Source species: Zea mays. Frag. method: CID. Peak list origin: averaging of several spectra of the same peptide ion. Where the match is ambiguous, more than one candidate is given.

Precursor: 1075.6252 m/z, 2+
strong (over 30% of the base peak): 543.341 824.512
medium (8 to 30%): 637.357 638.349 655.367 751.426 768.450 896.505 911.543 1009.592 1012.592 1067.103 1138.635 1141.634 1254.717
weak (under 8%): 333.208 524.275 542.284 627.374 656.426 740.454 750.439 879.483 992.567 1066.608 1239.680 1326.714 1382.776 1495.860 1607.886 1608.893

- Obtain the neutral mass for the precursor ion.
  The calculation (m/z − 1.00728) × 2 returns 2149.236 Da.

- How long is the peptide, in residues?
  Its length is 21 residues.

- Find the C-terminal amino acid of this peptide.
  Lysine (K).

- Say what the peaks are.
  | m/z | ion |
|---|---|
| 333.208 | y3+ +VSK |
| 543.341 | y5+ +PL |
| 656.426 | y6+ +I |
| 824.512 | y8+ +PA |
| 911.543 | y9+ +S |
| 1012.592 | y10+ +T |
| 1141.634 | y11+ +E |
| 1254.717 | y12+ +I |
| 1382.776 | y13+ +Q |
| 1495.860 | y14+ +L |
| 542.284 | b6+ |
| 655.367 | b7+ +L |
| 768.450 | b8+ +L |
| 896.505 | b9+ +Q |
| 1009.592 | b10+ +I |
| 1138.635 | b11+ +E |
| 1239.680 | b12+ +T |
| 1326.714 | b13+ +S |
| 1607.886 | b16+ +PAI |
| 524.275 | b6-H2O+ |
| 637.357 | b7-H2O+ |
| 638.349 | b7-NH3+ |
| 750.439 | b8-H2O+ |
| 751.426 | b8-NH3+ |
| 879.483 | b9-NH3+ |
| 992.567 | b10-NH3+ |
| 627.374 | a7+ |
| 740.454 | a8+ |
| 1066.608 | prec-H2O++ |
| 1067.103 | prec-NH3++ |
| 1608.893 | b16+ isotope |

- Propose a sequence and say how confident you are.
  LGGLNSLLQIETSPAIPLVSK
Certainty: 0.99
Could also be: nothing close